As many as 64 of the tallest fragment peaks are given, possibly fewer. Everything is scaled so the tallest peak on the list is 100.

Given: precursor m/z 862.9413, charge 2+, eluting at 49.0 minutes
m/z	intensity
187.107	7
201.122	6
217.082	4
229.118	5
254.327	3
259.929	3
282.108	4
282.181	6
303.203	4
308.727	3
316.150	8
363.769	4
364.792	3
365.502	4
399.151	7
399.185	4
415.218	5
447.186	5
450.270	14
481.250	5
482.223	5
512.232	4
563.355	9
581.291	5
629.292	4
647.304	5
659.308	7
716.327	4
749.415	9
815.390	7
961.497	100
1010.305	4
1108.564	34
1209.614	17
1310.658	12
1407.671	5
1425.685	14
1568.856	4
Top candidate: VSIDTTFPDADIFGVK [0.99]
PTMs: none | Formula: C79H121N17O26 | Calculated mass: 1723.8669 Da | Bond coverage: 10 of 15 | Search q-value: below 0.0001 | From protein: Translocon-associated protein subunit alpha (CTHT_0065860, G0SGC8) | Order taken from the database: V1-S2, P8-D9, A10-D11, G14-K16
Assignments:
m/z 303.203: y3
m/z 450.270: y4
m/z 563.355: y5
m/z 749.415: y7
m/z 961.497: y9
m/z 481.250: y9²⁺
m/z 1108.564: y10
m/z 1209.614: y11
m/z 1310.658: y12
m/z 1425.685: y13
m/z 187.107: b2
m/z 415.218: b4
m/z 1407.671: y13-H2O
m/z 282.181: b3-H2O
m/z 201.122: int. SI
m/z 217.082: int. DT
m/z 229.118: int. ID
m/z 316.150: int. SID
m/z 399.151: int. PDAD
m/z 512.232: int. PDADI

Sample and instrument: The analysed material came from Thermochaetoides thermophila. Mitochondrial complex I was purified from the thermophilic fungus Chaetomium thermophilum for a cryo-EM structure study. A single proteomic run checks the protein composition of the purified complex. The proteins had been digested by trypsin. Instrument = Orbitrap Fusion Lumos; fragmentation = HCD.